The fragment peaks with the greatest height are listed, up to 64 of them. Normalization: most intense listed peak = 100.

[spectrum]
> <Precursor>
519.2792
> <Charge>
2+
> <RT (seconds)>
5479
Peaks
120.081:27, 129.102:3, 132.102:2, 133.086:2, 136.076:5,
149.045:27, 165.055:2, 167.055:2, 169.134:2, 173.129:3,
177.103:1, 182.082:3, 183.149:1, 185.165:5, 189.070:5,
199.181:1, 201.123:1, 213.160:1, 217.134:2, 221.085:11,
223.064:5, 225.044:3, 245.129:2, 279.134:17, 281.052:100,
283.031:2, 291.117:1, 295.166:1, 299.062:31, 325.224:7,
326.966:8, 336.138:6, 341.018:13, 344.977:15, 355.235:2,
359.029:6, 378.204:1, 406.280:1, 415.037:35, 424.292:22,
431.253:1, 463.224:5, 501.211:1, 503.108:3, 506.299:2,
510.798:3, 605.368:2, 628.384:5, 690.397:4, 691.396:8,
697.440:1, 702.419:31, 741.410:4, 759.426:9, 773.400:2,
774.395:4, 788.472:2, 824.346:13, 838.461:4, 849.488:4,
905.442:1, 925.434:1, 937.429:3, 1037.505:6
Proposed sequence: MGFPVKVPY (prob. 99%)
Mods: none
Elemental formula: C51H76N10O11S
Monoisotopic mass: 1036.5416 Da
Matched intensity: 29%
Bond coverage: 7 of 8
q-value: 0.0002
Protein: General transcription factor II-I (GTF2I, P78347)
Location: 886-894
Protein's organism: Homo sapiens
Peak assignments: F immonium = 120.081; Y immonium = 136.076; y1 = 182.082; b2 = 189.070; y2 = 279.134; int PVK = 325.224; b3 = 336.138; y3 = 378.204; int PVKV = 424.292; y4 = 506.299; y5 = 605.368; y6 = 702.419; b7-H2O = 741.410; b7 = 759.426; b8-H2O = 838.461; y7 = 849.488

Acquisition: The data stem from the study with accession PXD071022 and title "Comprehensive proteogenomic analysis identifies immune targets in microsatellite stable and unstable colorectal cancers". Biological source: Homo sapiens. Conditions of this sample: material: primary tumor tissue (colon); clinical group: colorectal adenocarcinoma; extract: HLA class I peptides (W6/32 immunoprecipitation). The peptides under study were measured in the absence of a protease digestion step. Recorded on Orbitrap Ascend.